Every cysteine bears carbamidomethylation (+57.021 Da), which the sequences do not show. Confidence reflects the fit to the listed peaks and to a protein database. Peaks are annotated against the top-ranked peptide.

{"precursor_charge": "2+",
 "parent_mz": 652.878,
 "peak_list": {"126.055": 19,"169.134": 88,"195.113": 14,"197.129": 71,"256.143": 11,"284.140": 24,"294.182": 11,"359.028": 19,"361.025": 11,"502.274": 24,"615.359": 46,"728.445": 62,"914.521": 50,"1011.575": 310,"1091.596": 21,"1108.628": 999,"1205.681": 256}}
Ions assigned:
a(2): 169.134
PP internal: 195.113
b(2): 197.129
PW-CO internal: 256.143
PW internal: 284.140
b(3): 294.182
y(4): 502.274
y(5): 615.359
y(6): 728.445
y(7): 914.521
y(8): 1011.575
y(9)-NH3: 1091.596
y(9): 1108.628
y(10): 1205.681
Putative peptide: VPPPWLIAQQR
Confidence: 99%
Other candidates: nothing close
Mods: none; Theoretical neutral mass: 1303.7401 Da; Explained intensity: 98%; Backbone bonds with an ion: 7 of 10; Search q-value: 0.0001; Measured neutral mass: 1303.741 Da; Order not shown by the fragments: A8-R11

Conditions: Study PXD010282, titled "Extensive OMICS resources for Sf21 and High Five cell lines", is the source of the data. Species listed for the study: Spodoptera frugiperda and Trichoplusia ni. Sample details: strain: High Five; material: cells; extract: tryptic peptides, high pH reversed-phase prefractionated; method: MaxQuant Andromeda peak list, HCD FTMS. Enzyme used for proteolysis: trypsin. Fragments with a clear isotope pattern were recalculated as singly charged ions.